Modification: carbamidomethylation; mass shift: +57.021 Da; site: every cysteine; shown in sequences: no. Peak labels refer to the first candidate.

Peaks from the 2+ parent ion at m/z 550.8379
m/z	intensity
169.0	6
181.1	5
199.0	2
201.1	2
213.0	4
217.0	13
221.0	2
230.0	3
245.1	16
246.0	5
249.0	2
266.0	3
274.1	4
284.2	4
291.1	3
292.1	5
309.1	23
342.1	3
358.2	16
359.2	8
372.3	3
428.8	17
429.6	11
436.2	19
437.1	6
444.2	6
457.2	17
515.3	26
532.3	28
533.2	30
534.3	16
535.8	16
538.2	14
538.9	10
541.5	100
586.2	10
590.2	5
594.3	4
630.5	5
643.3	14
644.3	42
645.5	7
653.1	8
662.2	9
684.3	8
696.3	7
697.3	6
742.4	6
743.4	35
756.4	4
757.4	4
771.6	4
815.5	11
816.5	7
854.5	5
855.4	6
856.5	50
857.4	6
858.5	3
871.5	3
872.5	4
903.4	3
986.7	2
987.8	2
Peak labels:
- 515.3: y5
- 644.3: y6 +E
- 743.4: y7 +V
- 372.3: y7^2
- 856.5: y8 +L
- 428.8: y8^2
- 245.1: b2 +IM
- 358.2: b3 +L
- 457.2: b4 +V
- 586.2: b5 +E
- 217.0: a2
- 541.5: precursor-H2O^2
- 645.5: y6 M+1
- 857.4: y8 M+1
Top hit: IMLVEPPVAK[+4.0251], probability 99%
Theoretical neutral mass: 1099.6613 Da; Precursor mass error: -0.1 ppm; Explained intensity: 49%; Bonds covered: 4 of 9; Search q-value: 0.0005; Source protein: Protein SON (SON, P18583); Species: Homo sapiens; Neutral mass: 1099.661 Da; Order taken from the database: I1-M2, P6-K10

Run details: Derived from Homo sapiens. Digestion was done with trypsin. These spectra were measured on LTQ Orbitrap Elite. Fragment tolerance: 0.5 m/z.